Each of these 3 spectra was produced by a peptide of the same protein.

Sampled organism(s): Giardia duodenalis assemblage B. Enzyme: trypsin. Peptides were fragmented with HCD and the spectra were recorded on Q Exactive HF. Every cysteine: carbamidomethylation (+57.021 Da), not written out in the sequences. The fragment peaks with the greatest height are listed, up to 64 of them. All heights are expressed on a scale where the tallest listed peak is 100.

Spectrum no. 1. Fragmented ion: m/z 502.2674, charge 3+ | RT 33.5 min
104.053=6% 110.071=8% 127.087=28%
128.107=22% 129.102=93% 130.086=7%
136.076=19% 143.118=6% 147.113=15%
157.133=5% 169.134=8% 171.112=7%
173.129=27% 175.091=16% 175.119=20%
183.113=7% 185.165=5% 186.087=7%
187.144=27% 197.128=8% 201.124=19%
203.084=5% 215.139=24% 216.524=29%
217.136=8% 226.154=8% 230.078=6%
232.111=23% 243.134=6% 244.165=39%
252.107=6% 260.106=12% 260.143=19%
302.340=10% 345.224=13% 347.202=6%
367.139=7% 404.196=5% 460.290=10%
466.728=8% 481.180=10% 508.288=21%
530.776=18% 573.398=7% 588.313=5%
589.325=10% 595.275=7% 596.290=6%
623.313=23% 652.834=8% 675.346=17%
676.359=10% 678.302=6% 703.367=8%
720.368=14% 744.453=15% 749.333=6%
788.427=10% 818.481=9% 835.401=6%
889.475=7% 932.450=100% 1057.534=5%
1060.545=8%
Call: VTIMKPDMELATR
Certainty: 0.99
Fragment matches:
104.053=6% [Imm-M] 110.071=8% [none] 127.087=28% [none]
128.107=22% [none] 129.102=93% [none] 130.086=7% [none]
136.076=19% [none] 143.118=6% [none] 147.113=15% [none]
157.133=5% [none] 169.134=8% [none] 171.112=7% [none]
173.129=27% [a(2)] 175.091=16% [none] 175.119=20% [y(1)]
183.113=7% [b(2)-18] 185.165=5% [none] 186.087=7% [none]
187.144=27% [none] 197.128=8% [none] 201.124=19% [b(2)]
203.084=5% [none] 215.139=24% [none] 216.524=29% [none]
217.136=8% [none] 226.154=8% [none] 230.078=6% [none]
232.111=23% [none] 243.134=6% [none] 244.165=39% [none]
252.107=6% [none] 260.106=12% [none] 260.143=19% [none]
302.340=10% [none] 345.224=13% [none] 347.202=6% [y(3)]
367.139=7% [none] 404.196=5% [none] 460.290=10% [y(4)]
466.728=8% [y(8)(2+)] 481.180=10% [none] 508.288=21% [none]
530.776=18% [y(9)(2+)] 573.398=7% [none] 588.313=5% [none]
589.325=10% [y(5)] 595.275=7% [none] 596.290=6% [y(10)(2+)]
623.313=23% [none] 652.834=8% [y(11)(2+)] 675.346=17% [none]
676.359=10% [none] 678.302=6% [none] 703.367=8% [y(12)(2+)]
720.368=14% [y(6)] 744.453=15% [none] 749.333=6% [none]
788.427=10% [none] 818.481=9% [none] 835.401=6% [y(7)]
889.475=7% [none] 932.450=100% [y(8)] 1057.534=5% [none]
1060.545=8% [y(9)]
Probable second peptide in the scan: DNHNLTALDYAVR, charge 3, m/z 501.25; its peaks: 230.078 -> b(2), 345.224 -> y(3), 481.180 -> b(4), 508.288 -> y(4), 623.313 -> y(5)

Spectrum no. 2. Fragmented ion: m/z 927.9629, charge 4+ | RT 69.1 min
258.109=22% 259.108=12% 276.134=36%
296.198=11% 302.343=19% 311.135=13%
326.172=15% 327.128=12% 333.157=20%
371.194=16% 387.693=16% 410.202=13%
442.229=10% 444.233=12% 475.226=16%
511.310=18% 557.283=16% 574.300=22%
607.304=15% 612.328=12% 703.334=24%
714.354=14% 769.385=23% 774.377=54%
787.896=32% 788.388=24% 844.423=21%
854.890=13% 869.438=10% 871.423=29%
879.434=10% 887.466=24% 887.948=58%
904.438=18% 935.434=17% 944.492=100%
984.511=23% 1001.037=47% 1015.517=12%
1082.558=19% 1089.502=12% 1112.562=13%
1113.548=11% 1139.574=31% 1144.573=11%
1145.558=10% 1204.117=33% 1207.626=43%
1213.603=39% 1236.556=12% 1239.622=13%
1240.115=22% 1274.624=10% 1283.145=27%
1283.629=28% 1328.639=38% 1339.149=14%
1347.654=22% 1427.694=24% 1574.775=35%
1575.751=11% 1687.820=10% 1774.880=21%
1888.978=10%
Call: FQGAAVEALQESAENYIISLFVDTQLCAEHAKR
Certainty: 0.99
Fragment matches:
258.109=22% [int QE] 259.108=12% [b(2)-17] 276.134=36% [b(2)]
296.198=11% [none] 302.343=19% [none] 311.135=13% [none]
326.172=15% [none] 327.128=12% [none] 333.157=20% [b(3)]
371.194=16% [int LQE] 387.693=16% [none] 410.202=13% [none]
442.229=10% [int EALQ] 444.233=12% [none] 475.226=16% [b(5)]
511.310=18% [y(4)] 557.283=16% [b(6)-17] 574.300=22% [b(6)]
607.304=15% [y(10)(2+)] 612.328=12% [none] 703.334=24% [b(7)]
714.354=14% [y(12)(2+)] 769.385=23% [none] 774.377=54% [b(8)]
787.896=32% [y(13)(2+)] 788.388=24% [none] 844.423=21% [y(14)(2+)]
854.890=13% [none] 869.438=10% [b(9)-18] 871.423=29% [y(7)]
879.434=10% [y(15)-17(2+)] 887.466=24% [b(9)] 887.948=58% [y(15)(2+)]
904.438=18% [none] 935.434=17% [none] 944.492=100% [y(16)(2+)]
984.511=23% [y(8)] 1001.037=47% [y(17)(2+)] 1015.517=12% [b(10)]
1082.558=19% [y(18)(2+)] 1089.502=12% [none] 1112.562=13% [y(9)]
1113.548=11% [none] 1139.574=31% [y(19)(2+)] 1144.573=11% [b(11)]
1145.558=10% [none] 1204.117=33% [y(20)(2+)] 1207.626=43% [none]
1213.603=39% [y(10)] 1236.556=12% [none] 1239.622=13% [y(21)(2+)]
1240.115=22% [y(21)(2+)+i] 1274.624=10% [y(22)-17(2+)] 1283.145=27% [y(22)(2+)]
1283.629=28% [none] 1328.639=38% [y(11)] 1339.149=14% [y(23)-17(2+)]
1347.654=22% [y(23)(2+)] 1427.694=24% [y(12)] 1574.775=35% [y(13)]
1575.751=11% [none] 1687.820=10% [none] 1774.880=21% [y(15)]
1888.978=10% [none]

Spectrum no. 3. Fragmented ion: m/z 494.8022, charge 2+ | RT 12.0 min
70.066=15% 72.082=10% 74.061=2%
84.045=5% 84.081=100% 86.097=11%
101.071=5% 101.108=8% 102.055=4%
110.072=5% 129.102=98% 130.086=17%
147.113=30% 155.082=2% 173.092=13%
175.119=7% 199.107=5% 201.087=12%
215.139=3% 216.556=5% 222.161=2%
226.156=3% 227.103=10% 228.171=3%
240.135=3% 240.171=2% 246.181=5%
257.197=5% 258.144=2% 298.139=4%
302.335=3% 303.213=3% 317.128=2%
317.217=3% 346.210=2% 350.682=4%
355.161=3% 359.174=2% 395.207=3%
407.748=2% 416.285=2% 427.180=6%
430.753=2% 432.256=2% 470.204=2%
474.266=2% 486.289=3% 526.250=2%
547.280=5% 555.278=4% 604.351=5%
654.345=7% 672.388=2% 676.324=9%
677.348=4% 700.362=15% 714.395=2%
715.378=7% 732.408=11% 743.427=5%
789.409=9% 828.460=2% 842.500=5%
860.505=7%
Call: KKQGMVAVK
Certainty: 0.99
Fragment matches:
70.066=15% [none] 72.082=10% [Imm-V] 74.061=2% [none]
84.045=5% [Imm-Q-17] 84.081=100% [Imm-K-17] 86.097=11% [none]
101.071=5% [Imm-Q] 101.108=8% [a(1)] 102.055=4% [none]
110.072=5% [none] 129.102=98% [y(1)-18] 130.086=17% [y(1)-17]
147.113=30% [y(1)] 155.082=2% [none] 173.092=13% [none]
175.119=7% [none] 199.107=5% [none] 201.087=12% [none]
215.139=3% [none] 216.556=5% [none] 222.161=2% [none]
226.156=3% [none] 227.103=10% [none] 228.171=3% [y(2)-18]
240.135=3% [none] 240.171=2% [b(2)-17] 246.181=5% [y(2)]
257.197=5% [b(2)] 258.144=2% [none] 298.139=4% [none]
302.335=3% [none] 303.213=3% [none] 317.128=2% [int QGM]
317.217=3% [y(3)] 346.210=2% [none] 350.682=4% [none]
355.161=3% [none] 359.174=2% [int GMVA] 395.207=3% [none]
407.748=2% [none] 416.285=2% [y(4)] 427.180=6% [none]
430.753=2% [y(8)(2+)] 432.256=2% [none] 470.204=2% [none]
474.266=2% [none] 486.289=3% [precursor-17(2+)] 526.250=2% [none]
547.280=5% [none] 555.278=4% [none] 604.351=5% [y(6)]
654.345=7% [none] 672.388=2% [b(6)] 676.324=9% [none]
677.348=4% [none] 700.362=15% [none] 714.395=2% [none]
715.378=7% [y(7)-17] 732.408=11% [y(7)] 743.427=5% [b(7)]
789.409=9% [none] 828.460=2% [none] 842.500=5% [b(8)]
860.505=7% [y(8)]
Probable second peptide in the scan: KPEAEVKPEQAQK, charge 3, m/z 494.60; its peaks: 226.156 -> b(2), 346.210 -> y(3), 474.266 -> y(4), 555.278 -> b(5), 654.345 -> b(6), 700.362 -> y(6), 828.460 -> y(7)

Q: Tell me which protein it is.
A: Histone H3 (QR46_0952, A0A132NYB8).

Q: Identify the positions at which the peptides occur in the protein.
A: KKQGMVAVK (43-51), FQGAAVEALQESAENYIISLFVDTQLCAEHAKR (88-120), VTIMKPDMELATR (121-133).

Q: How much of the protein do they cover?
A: 55 out of 146 residues (38%).